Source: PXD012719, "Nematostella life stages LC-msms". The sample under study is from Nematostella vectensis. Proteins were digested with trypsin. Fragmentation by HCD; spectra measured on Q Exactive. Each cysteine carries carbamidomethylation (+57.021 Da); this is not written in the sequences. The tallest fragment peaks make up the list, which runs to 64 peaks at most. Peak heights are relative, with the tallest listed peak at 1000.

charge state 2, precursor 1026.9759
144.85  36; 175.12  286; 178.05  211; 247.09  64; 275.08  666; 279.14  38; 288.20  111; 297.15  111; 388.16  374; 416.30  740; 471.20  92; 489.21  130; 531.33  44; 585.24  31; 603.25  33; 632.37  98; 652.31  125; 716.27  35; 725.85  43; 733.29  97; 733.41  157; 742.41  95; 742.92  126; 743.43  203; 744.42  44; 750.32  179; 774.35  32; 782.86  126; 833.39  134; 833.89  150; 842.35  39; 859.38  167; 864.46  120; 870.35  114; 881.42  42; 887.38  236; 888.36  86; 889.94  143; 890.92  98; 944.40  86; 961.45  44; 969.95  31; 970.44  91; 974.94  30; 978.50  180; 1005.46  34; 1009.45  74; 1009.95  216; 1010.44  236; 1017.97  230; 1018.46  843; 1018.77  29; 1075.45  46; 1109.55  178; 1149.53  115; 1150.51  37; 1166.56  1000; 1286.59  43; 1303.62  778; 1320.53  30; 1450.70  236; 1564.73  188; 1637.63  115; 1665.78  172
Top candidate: NCLTNFHGMNMTTDKLR, 99%
Mods: only the fixed ones
Formula: C84H137N27O27S3
Calculated monoisotopic mass: 2051.9339 Da
Bond coverage: 16 of 16
Organism: Nematostella vectensis
Order not shown by the fragments: none
Annotation: 175.12 y1; 247.09 a2; 275.08 b2; 288.20 y2; 388.16 b3; 416.30 y3; 471.20 b4-18; 489.21 b4; 531.33 y4; 585.24 b5-18; 603.25 b5; 632.37 y5; 652.31 y11^2+; 725.85 y12^2+; 733.29 b6-17; 733.41 y6; 750.32 b6; 774.35 y13-17^2+; 782.86 y13^2+; 833.39 y14^2+; 833.89 y14^2+ 13C; 859.38 a7; 864.46 y7; 870.35 b7-17; 881.42 y15-17^2+; 887.38 b7; 889.94 y15^2+; 944.40 b8; 961.45 y16-17^2+; 969.95 y16^2+; 978.50 y8; 1017.97 precursor-18^2+; 1018.46 precursor-17^2+; 1075.45 b9; 1109.55 y9; 1149.53 y10-17; 1166.56 y10; 1286.59 y11-17; 1303.62 y11; 1320.53 b11; 1450.70 y12; 1564.73 y13; 1637.63 b14; 1665.78 y14